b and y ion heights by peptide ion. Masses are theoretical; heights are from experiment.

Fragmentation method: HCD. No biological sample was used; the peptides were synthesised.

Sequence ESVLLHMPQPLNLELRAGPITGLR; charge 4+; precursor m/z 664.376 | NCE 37
(175.1190, 16) (y1)
(217.0819, 7) (b2)
(316.1503, 3) (b3)
(328.7081, 1) (y6^2)
(345.2245, 4) (y3)
(429.2344, 2) (b4)
(446.2722, 6) (y4)
(470.7880, 2) (y9^2)
(518.2682, 1) (b9^2)
(527.3300, 23) (y10^2)
(540.6579, 3) (y15^3)
(583.3441, 2) (y16^3)
(591.8513, 15) (y11^2)
(648.3933, 20) (y12^2)
(656.4090, 2) (y6)
(679.3774, 4) (b6)
(705.4148, 81) (y13^2)
(713.4304, 6) (y7)
(761.9568, 24) (y14^2)
(784.4676, 15) (y8)
(810.4832, 100) (y15^2)
(874.5125, 4) (y16^2)
(923.0389, 41) (y17^2)
(988.5591, 11) (y18^2)
(1035.5292, 5) (b9)
(1053.6527, 2) (y10)
(1057.0886, 2) (y19^2)

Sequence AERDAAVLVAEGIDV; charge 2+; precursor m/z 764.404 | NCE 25
(118.0863, 2) (y1)
(201.0870, 7) (b2)
(233.1132, 34) (y2)
(346.1973, 7) (y3)
(403.2187, 12) (y4)
(413.7245, 15) (b8^2)
(463.2587, 40) (b9^2)
(472.2150, 2) (b4)
(498.7773, 38) (b10^2)
(532.2613, 19) (y5)
(543.2521, 3) (b5)
(563.2986, 30) (b11^2)
(591.8093, 69) (b12^2)
(603.2985, 35) (y6)
(614.2892, 9) (b6)
(648.3513, 11) (b13^2)
(702.3668, 9) (y7)
(705.8648, 10) (b14^2)
(713.3577, 39) (b7)
(815.4509, 10) (y8)
(826.4418, 41) (b8)
(914.5193, 2) (y9)
(925.5101, 100) (b9)
(996.5472, 41) (b10)
(1125.5898, 30) (b11)
(1182.6113, 49) (b12)
(1295.6954, 10) (b13)
(1410.7223, 1) (b14)

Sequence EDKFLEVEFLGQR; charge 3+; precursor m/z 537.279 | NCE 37
(175.1190, 20) (y1)
(187.0895, 1) (b3^2)
(237.1452, 4) (y4^2)
(245.0768, 1) (b2)
(303.1775, 6) (y2)
(310.6794, 1) (y5^2)
(360.1990, 100) (y3)
(373.1718, 5) (b3)
(381.6871, 1) (b6^2)
(473.2831, 61) (y4)
(520.2402, 8) (b4)
(620.3515, 73) (y5)
(633.3243, 6) (b5)
(749.3940, 37) (y6)
(762.3668, 13) (b6)
(848.4625, 7) (y7)
(861.4352, 5) (b7)
(977.5051, 1) (y8)
(990.4778, 4) (b8)
(1090.5891, 1) (y9)
(1137.5463, 1) (b9)

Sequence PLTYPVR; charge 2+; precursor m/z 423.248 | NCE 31
(175.1190, 10) (y1)
(211.1441, 18) (b2)
(267.6554, 1) (y4^2)
(274.1874, 1) (y2)
(312.1918, 6) (b3)
(371.2401, 19) (y3)
(475.2551, 1) (b4)
(534.3035, 19) (y4)
(635.3511, 100) (y5)
(748.4352, 45) (y6)

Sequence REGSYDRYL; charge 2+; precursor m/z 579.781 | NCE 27
(132.1019, 21) (y1)
(286.1510, 19) (b2)
(295.1652, 17) (y2)
(430.2045, 30) (b4)
(432.7016, 100) (b7^2)
(451.2664, 70) (y3)
(514.2332, 26) (b8^2)
(708.2947, 81) (b6)
(873.4101, 29) (y7)
(1002.4527, 33) (y8)

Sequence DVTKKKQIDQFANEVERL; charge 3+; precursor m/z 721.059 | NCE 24
(132.1019, 11) (y1)
(215.1026, 25) (b2)
(288.2030, 17) (y2)
(316.1503, 9) (b3)
(414.7505, 7) (b7^2)
(417.2456, 16) (y3)
(471.2926, 45) (b8^2)
(489.2562, 8) (y8^2)
(516.3140, 27) (y4)
(528.8060, 100) (b9^2)
(553.2855, 8) (y9^2)
(572.3402, 12) (b5)
(592.8353, 64) (b10^2)
(645.3566, 24) (y5)
(666.3695, 100) (b11^2)
(701.8881, 93) (b12^2)
(731.3702, 7) (y12^2)
(758.9095, 24) (b13^2)
(759.3995, 89) (y6)
(795.4177, 14) (y13^2)
(823.4308, 25) (b14^2)
(828.4938, 8) (b7)
(830.4366, 84) (y7)
(859.4652, 28) (y14^2)
(872.9650, 13) (b15^2)
(923.5127, 14) (y15^2)
(974.0366, 31) (y16^2)
(977.5051, 41) (y8)
(1056.6047, 12) (b9)
(1105.5636, 27) (y9)
(1220.5906, 12) (y10)

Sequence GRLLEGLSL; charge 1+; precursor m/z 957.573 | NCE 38
(132.1019, 14) (y1)
(214.1299, 86) (b2)
(219.1339, 41) (y2)
(327.2139, 28) (b3)
(440.2980, 20) (b4)
(569.3406, 100) (b5)
(626.3621, 29) (b6)
(739.4461, 27) (b7)
(826.4781, 50) (b8)

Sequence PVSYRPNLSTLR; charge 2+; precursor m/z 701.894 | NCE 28
(175.1190, 100) (y1)
(197.1284, 32) (b2)
(284.1605, 12) (b3)
(288.2030, 7) (y2)
(447.2238, 5) (b4)
(478.7854, 8) (y8^2)
(507.7720, 7) (b9^2)
(558.2958, 14) (b10^2)
(560.3171, 11) (y9^2)
(603.3250, 39) (b5)
(603.8331, 11) (y10^2)
(800.4625, 68) (y7)
(1014.5367, 6) (b9)
(1228.6685, 34) (b11)

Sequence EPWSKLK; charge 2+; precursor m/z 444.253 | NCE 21
(147.1128, 51) (y1)
(227.1026, 8) (b2)
(260.1969, 32) (y2)
(331.2052, 53) (y5^2)
(379.7316, 80) (y6^2)
(388.2918, 20) (y3)
(413.1819, 3) (b3)
(475.3239, 100) (y4)
(661.4032, 89) (y5)
(741.3930, 21) (b6)
(758.4559, 3) (y6)

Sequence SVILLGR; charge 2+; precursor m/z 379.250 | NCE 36
(175.1190, 49) (y1)
(187.1077, 50) (b2)
(232.1404, 23) (y2)
(300.1918, 6) (b3)
(345.2245, 69) (y3)
(458.3085, 99) (y4)
(571.3926, 100) (y5)
(670.4610, 2) (y6)

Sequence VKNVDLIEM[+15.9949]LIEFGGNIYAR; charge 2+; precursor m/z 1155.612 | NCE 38
(175.1190, 60) (y1)
(228.1707, 56) (b2)
(246.1561, 17) (y2)
(342.2136, 75) (b3)
(409.2194, 29) (y3)
(441.2820, 29) (b4)
(522.3035, 14) (y4)
(556.3090, 32) (b5)
(669.3930, 24) (b6)
(693.3679, 15) (y6)
(750.3893, 59) (y7)
(782.4771, 15) (b7)
(897.4577, 100) (y8)
(1026.5004, 97) (y9)
(1139.5844, 73) (y10)
(1252.6685, 60) (y11)
(1399.7039, 5) (y12)
(1528.7465, 6) (y13)